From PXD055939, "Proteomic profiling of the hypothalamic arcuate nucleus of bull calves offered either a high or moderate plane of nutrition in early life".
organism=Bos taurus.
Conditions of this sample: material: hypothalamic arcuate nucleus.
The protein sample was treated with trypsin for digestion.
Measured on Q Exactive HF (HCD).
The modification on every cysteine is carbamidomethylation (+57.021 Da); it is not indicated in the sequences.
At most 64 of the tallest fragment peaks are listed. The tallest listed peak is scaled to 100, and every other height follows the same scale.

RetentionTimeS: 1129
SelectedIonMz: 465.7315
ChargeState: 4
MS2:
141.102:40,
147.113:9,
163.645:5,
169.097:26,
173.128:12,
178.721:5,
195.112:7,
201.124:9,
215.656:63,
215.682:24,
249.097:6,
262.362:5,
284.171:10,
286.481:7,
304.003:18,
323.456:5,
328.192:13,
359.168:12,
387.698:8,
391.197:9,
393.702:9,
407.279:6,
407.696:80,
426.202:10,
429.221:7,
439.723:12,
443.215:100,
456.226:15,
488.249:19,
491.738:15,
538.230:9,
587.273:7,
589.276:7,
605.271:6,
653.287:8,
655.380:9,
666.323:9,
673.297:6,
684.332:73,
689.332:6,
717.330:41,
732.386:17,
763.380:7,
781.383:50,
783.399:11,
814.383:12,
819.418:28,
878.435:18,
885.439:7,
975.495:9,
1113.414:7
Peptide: APPGHPEAQPPPPSSEHK, probable, 90%
Modifications: none | Theoretical neutral mass: 1858.8962 Da | Intensity explained: 49% | Bond coverage: 8 of 17 | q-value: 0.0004 | Organism: Bos taurus | Cleavage: one end was not made by the enzyme
Matched peaks: 443.215 (b9^2), 684.332 (y6), 781.383 (y7), 141.102 (a2), 169.097 (b2), 488.249 (y9^2), 878.435 (y8), 491.738 (b10^2), 439.723 (y8^2), 426.202 (int(PEAQ)), 284.171 (y2), 975.495 (y9), 666.323 (y6-H2O), 538.230 (int(PSSEH)), 391.197 (y7^2), 147.113 (y1), 195.112 (int(PP)), 763.380 (y7-H2O), 587.273 (y5), 589.276 (int(PGHPEA))